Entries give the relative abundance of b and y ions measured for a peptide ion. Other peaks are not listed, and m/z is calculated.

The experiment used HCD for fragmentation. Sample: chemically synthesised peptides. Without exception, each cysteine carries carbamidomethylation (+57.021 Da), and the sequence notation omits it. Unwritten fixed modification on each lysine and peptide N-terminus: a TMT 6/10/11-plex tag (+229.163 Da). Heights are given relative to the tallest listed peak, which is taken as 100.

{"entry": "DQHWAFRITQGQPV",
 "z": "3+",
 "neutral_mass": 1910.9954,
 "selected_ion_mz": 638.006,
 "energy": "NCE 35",
 "m_z": [118.086, 215.139, 305.661, 345.197, 398.701, 434.219, 473.256, 585.804, 610.315, 642.346, 692.870, 756.899, 785.410, 796.394, 849.439, 867.431, 1014.500, 1045.579, 1116.616],
 "I": [2.0, 100.0, 4.0, 17.0, 6.0, 3.0, 12.0, 6.0, 19.0, 2.0, 5.0, 9.0, 23.0, 3.0, 34.0, 2.0, 1.0, 1.0, 3.0],
 "label": ["y1", "y2", "b3^2", "b1", "b4^2", "b5^2", "b2", "b7^2", "b3", "b8^2", "b9^2", "b10^2", "b11^2", "b4", "b12^2", "b5", "b6", "y9", "y10"]}

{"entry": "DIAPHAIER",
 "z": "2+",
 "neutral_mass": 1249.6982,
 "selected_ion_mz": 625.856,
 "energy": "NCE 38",
 "m_z": [175.119, 345.197, 382.219, 417.737, 458.281, 474.279, 529.318, 538.801, 625.342, 722.394, 763.430, 793.432, 834.467, 906.516],
 "I": [46.0, 36.0, 47.0, 44.0, 17.0, 14.0, 35.0, 11.0, 100.0, 23.0, 14.0, 16.0, 11.0, 30.0],
 "label": ["y1", "b1", "b5^2", "b6^2", "b2", "b7^2", "b3", "b8^2", "y5", "y6", "b5", "y7", "b6", "y8"]}

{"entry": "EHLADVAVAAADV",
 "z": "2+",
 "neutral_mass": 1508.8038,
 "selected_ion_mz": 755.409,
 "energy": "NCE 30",
 "m_z": [233.113, 304.150, 446.225, 447.748, 483.266, 496.272, 532.801, 568.319, 603.838, 609.356, 680.393, 696.870, 795.420, 894.488, 965.525, 1064.594, 1135.631, 1206.668],
 "I": [5.0, 2.0, 2.0, 37.0, 100.0, 2.0, 48.0, 37.0, 7.0, 2.0, 2.0, 3.0, 6.0, 5.0, 9.0, 5.0, 2.0, 1.0],
 "label": ["y2", "y3", "y5", "b6^2", "b7^2", "b2", "b8^2", "b9^2", "b10^2", "b3", "b4", "b12^2", "b5", "b6", "b7", "b8", "b9", "b10"]}